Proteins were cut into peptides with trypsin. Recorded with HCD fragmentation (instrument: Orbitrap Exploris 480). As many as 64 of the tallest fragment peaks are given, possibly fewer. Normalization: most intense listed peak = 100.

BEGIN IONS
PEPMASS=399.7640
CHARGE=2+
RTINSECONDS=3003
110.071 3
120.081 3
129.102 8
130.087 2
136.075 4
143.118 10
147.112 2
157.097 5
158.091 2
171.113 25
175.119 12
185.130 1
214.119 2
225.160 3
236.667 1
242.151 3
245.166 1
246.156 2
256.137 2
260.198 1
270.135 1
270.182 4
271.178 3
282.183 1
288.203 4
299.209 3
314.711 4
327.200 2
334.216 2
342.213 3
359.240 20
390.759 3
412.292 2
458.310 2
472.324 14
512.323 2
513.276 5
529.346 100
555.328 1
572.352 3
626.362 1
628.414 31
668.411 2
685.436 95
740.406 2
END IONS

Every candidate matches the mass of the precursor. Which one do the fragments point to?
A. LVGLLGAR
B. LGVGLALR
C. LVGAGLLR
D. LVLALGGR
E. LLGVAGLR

B, that is, LGVGLALR. Tally of matched b and y ions: 5 for A, 12 for B, 6 for C, 2 for D and 4 for E.

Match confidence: confident, 99%
Peak annotations: 129.102 -> internal-GV-CO | 143.118 -> a2 | 157.097 -> internal-GV | 158.091 -> y1-NH3 | 171.113 -> b2 | 175.119 -> y1 | 185.130 -> internal-LA | 214.119 -> internal-GVG | 236.667 -> y4²⁺ | 242.151 -> internal-GLA | 270.182 -> b3 | 271.178 -> y2-NH3 | 288.203 -> y2 | 299.209 -> a4 | 314.711 -> y6²⁺ | 327.200 -> b4 | 342.213 -> y3-NH3 | 359.240 -> y3 | 390.759 -> precursor-H2O²⁺ | 472.324 -> y4 | 512.323 -> y5-NH3 | 529.346 -> y5 | 628.414 -> y6 | 668.411 -> y7-NH3 | 685.436 -> y7